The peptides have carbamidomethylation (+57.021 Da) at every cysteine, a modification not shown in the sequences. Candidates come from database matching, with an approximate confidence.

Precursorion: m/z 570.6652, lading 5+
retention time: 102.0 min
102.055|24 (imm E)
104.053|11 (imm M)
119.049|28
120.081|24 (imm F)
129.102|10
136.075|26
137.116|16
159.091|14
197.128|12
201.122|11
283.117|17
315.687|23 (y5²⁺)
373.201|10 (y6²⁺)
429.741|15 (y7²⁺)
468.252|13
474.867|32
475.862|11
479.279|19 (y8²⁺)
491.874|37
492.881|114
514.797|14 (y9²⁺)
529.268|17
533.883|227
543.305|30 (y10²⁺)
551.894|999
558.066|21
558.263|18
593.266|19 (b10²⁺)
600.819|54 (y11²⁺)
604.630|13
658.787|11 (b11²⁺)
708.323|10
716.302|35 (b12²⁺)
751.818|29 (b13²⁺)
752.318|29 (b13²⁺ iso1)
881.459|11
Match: FHDKRDAEDAMDAM(+15.99)DGAVLDGRELR
Estimated confidence: 90%
Modified residues: oxidation on M14
Precursor error: +1.0 ppm
Explained intensity: 17%
Cleavages seen: 11 of 24
From protein: Serine/arginine-rich splicing factor 2 (SRSF2, Q01130)
Residues: 62-86
Organism: Homo sapiens

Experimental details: The material is from Homo sapiens. Sample conditions: material: prostate tissue (FFPE radical prostatectomy); extract: whole cell protein extract, SAX fractionated; method: Super-SILAC spike-in reference, Q Exactive. Enzymatic digestion was performed using trypsin. The data were collected using HCD fragmentation.